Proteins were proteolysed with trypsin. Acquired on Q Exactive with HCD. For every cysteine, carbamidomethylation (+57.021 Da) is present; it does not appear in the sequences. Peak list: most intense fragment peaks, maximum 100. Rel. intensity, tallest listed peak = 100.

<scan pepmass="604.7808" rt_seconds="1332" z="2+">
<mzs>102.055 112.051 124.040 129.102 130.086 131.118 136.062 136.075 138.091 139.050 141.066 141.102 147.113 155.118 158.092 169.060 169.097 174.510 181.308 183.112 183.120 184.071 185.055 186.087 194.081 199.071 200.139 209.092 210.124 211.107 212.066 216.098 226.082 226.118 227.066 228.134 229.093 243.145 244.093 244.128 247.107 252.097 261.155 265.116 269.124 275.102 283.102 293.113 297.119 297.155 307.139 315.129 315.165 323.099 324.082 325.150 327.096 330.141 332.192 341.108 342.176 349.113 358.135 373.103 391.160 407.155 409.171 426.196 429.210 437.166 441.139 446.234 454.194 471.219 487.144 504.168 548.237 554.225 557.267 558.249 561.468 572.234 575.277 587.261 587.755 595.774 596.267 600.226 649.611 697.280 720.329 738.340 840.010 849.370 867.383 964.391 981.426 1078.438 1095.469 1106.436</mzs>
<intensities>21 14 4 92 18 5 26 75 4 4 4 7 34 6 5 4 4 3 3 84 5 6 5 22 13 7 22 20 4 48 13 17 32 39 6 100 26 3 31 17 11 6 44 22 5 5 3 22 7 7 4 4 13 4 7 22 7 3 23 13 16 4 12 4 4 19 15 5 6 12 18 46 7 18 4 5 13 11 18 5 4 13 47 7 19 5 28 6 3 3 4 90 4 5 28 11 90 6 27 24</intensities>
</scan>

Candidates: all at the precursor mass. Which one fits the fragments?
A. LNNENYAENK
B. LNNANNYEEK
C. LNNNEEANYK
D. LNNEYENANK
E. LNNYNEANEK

Best fit: D

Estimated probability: 99%
Peak labels: 147.113 is y1, 261.155 is y2, 332.192 is y3, 446.234 is y4, 575.277 is y5, 738.340 is y6, 867.383 is y7, 981.426 is y8, 1095.469 is y9, 548.237 is y9 2+, 228.134 is b2, 342.176 is b3, 471.219 is b4, 129.102 is y1-H2O, 130.086 is y1-NH3, 243.145 is y2-H2O, 244.128 is y2-NH3, 315.165 is y3-NH3, 429.210 is y4-NH3, 557.267 is y5-H2O, 558.249 is y5-NH3, 720.329 is y6-H2O, 849.370 is y7-H2O, 964.391 is y8-NH3, 1078.438 is y9-NH3, 210.124 is b2-H2O, 211.107 is b2-NH3, 325.150 is b3-NH3, 454.194 is b4-NH3, 200.139 is a2, 595.774 is p-H2O 2+, 596.267 is p-NH3 2+, 158.092 is internal-NA-CO, 186.087 is internal-NA, 216.098 is internal-NE-CO, 226.082 is internal-NE-H2O, 229.093 is internal-NN, 244.093 is internal-NE, 265.116 is internal-EY-CO, 275.102 is internal-EY-H2O, 293.113 is internal-EY, 297.119 is internal-ENA-H2O, 315.129 is internal-ENA, 358.135 is internal-NNE, 407.155 is internal-NEY, 102.055 is immonium E, 136.075 is immonium Y